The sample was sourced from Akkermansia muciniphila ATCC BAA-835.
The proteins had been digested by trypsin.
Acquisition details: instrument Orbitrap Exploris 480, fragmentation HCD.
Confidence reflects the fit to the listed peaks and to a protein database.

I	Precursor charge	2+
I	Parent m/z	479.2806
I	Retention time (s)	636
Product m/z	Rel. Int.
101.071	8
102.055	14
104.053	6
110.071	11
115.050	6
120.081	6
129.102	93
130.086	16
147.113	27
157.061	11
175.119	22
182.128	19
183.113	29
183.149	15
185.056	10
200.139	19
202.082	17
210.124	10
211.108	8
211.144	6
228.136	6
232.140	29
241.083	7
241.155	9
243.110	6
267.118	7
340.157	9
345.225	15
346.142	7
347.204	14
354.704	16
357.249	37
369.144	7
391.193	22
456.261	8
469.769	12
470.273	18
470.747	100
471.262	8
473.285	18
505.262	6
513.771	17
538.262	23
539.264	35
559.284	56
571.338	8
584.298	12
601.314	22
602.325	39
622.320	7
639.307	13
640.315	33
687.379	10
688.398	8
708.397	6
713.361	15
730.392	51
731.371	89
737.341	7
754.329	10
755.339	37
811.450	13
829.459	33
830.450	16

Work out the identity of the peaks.
ion	m/z
y1 +K	147.113
y3 +PL	357.249
y7	730.392
y8 +V	829.459
b5	470.273
b6 +M	601.314
b8 +PL	811.450
y1-H2O	129.102
y1-NH3	130.086
y4-NH3	471.262
y7-NH3	713.361
b2-NH3	211.144
Imm-M	104.053

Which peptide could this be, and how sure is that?
KVGNAMPLK
Match probability: 0.99

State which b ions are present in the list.
b5, b6 and b8.

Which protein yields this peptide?
Large ribosomal subunit protein uL2 (rplB, B2UMT7), residues 125 to 133.

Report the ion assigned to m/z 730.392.
m/z 730.392 is labelled y7, which refers to the last 7 residues (GNAMPLK), charge 1+.

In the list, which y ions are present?
y1, y3, y7 and y8.